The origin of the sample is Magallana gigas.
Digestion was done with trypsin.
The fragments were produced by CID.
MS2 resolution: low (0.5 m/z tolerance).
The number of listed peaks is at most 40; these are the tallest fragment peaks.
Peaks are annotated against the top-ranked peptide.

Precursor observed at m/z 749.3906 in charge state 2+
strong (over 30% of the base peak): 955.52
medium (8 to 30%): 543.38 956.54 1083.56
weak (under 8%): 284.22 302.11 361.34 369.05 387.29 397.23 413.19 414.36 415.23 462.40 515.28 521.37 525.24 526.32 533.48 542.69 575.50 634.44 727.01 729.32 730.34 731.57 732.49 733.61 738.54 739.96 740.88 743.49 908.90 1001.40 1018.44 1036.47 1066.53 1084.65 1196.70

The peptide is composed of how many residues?
Peptide length = 13 residues.

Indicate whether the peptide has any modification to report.
No, nothing to report.

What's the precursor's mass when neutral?
First m/z − 1.00728, then × 2: 1496.767 Da.

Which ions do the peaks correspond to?
361.34 [y2], 462.40 [y3], 743.49 [y6], 955.52 [y8], 1083.56 [y9], 542.69 [y9²⁺], 302.11 [b3], 415.23 [b4], 543.38 [b5], 1036.47 [b10], 533.48 [y9-H2O²⁺], 397.23 [b4-H2O], 525.24 [b5-H2O], 956.54 [y8 iso1], 1084.65 [y9 iso1]

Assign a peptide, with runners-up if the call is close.
ETALQPDPALTWR
Probability: 0.99
Not ruled out: none found

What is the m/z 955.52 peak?
At m/z 955.52: y8, corresponding to the last 8 residues (PDPALTWR), charge 1+.